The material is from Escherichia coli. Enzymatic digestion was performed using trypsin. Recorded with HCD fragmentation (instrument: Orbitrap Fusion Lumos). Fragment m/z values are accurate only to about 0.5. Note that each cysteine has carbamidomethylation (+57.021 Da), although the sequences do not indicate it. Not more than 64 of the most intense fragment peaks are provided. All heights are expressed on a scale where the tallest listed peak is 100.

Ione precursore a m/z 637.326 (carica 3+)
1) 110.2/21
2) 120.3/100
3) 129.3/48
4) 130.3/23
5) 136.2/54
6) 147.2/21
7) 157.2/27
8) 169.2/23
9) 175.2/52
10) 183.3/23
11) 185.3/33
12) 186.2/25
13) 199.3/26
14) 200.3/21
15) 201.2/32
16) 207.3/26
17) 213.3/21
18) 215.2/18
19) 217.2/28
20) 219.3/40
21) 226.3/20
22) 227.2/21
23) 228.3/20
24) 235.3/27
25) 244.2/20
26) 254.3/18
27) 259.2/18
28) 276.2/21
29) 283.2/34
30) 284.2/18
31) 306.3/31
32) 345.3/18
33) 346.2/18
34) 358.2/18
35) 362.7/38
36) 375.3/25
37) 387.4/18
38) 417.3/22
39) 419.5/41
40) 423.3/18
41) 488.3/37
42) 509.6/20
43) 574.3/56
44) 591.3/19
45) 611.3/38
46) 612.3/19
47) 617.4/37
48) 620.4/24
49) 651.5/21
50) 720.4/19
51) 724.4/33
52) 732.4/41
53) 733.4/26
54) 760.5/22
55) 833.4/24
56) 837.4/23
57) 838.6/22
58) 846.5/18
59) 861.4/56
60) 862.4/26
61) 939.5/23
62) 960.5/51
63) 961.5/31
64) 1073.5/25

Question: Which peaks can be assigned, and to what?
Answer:
120.3,F immonium
157.2,y1-H2O
175.2,y1
201.2,y3++
207.3,a2
217.2,b2-H2O
235.3,b2
574.3,b5-H2O or y4-NH3
591.3,y4
720.4,b6 or y5
724.4,y11++
833.4,y6

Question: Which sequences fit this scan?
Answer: FSEVEQNDKLEW(kyn)LIR [fairly high]

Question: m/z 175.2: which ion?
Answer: m/z 175.2 is y1: the last residue (R), charge 1+.

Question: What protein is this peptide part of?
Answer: Formate dehydrogenase-O iron-sulfur subunit (fdoH, P0AAJ5), residues 82 to 96.

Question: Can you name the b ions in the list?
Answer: b2.